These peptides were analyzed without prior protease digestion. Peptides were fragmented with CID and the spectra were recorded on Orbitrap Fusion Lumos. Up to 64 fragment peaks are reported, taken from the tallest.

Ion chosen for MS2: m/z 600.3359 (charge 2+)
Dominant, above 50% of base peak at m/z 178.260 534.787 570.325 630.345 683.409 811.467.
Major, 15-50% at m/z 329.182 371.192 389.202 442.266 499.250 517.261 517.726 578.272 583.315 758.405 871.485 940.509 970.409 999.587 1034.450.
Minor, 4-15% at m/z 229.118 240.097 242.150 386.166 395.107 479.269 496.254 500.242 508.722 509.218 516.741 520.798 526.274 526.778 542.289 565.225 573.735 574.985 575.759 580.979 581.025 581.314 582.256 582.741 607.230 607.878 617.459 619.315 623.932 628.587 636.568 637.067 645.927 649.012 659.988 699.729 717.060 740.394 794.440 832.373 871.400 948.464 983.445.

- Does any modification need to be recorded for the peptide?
  None.

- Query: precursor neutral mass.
  1198.657 Da = 2 × (m/z − 1.00728).

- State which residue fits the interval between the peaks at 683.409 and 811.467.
  gap=128.058; residue=glutamine (Q); residue mass=128.059

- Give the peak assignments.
  389.202 y3 +EQL, 517.261 y4 +Q, 630.345 y5 +L, 758.405 y6 +Q, 871.485 y7 +L, 999.587 y8 +K, 329.182 b3 +AEK, 442.266 b4 +L, 570.325 b5 +Q, 683.409 b6 +L, 811.467 b7 +Q, 940.509 b8 +E, 534.787 b9++ +Q, 242.150 y2-H2O, 371.192 y3-H2O, 499.250 y4-H2O, 740.394 y6-H2O, 794.440 b7-NH3, 526.274 b9-NH3++, 386.166 internal QEQ

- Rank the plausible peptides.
  AEKLQLQEQL (secure, 99%)

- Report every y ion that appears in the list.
  y3, y4, y5, y6, y7 and y8.

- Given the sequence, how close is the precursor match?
  The error is +1.2 ppm, given a calculated m/z of 600.3352.

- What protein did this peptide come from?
  Myosin-9 (MYH9, P35579), residues 880 to 889.

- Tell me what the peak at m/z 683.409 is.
  m/z: 683.409 | Ion: b6 | Description: the first 6 residues (AEKLQL), charge 1+